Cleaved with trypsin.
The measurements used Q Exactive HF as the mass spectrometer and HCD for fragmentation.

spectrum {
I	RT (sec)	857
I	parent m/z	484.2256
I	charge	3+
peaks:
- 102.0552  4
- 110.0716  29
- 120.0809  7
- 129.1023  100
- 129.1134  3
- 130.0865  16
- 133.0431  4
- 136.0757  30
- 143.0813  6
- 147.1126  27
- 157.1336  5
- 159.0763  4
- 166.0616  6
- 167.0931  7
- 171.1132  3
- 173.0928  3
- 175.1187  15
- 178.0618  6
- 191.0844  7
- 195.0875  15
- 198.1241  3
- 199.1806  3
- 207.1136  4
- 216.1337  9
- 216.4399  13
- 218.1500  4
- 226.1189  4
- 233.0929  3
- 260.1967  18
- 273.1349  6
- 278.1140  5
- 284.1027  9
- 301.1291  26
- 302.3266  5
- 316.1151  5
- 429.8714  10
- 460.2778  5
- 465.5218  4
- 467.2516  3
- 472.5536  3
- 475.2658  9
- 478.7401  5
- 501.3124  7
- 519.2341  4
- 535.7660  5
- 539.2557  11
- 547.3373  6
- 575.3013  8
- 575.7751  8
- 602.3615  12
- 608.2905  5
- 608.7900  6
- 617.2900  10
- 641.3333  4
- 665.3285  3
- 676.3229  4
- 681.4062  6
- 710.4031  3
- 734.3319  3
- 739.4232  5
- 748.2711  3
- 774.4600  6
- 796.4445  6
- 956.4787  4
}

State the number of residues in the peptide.
Peptide length = 12 residues.

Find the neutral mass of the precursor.
Multiplying (m/z − 1.00728) by 3 gives a neutral mass of 1449.655 Da.

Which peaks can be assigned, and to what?
147.11 y1; 260.20 y2; 460.28 y4; 575.30 y5; 575.78 y10^2; 429.87 y11^3; 301.13 b2; 748.27 b6; 129.10 y1-H2O; 130.09 y1-NH3; 273.13 a2; 316.12 int. DAE; 102.06 imm. E; 110.07 imm. H; 136.08 imm. Y

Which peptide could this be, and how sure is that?
  YHSMNDKDAEIK, very strong
Probable second peptide in the scan: SKYNC[+57.0215]GHTNIVR, charge 3, m/z 483.57; its peaks: 175.12 y1; 216.13 b2; 501.31 y4; 602.36 y5; 739.42 y6; 796.44 y7; 956.48 y8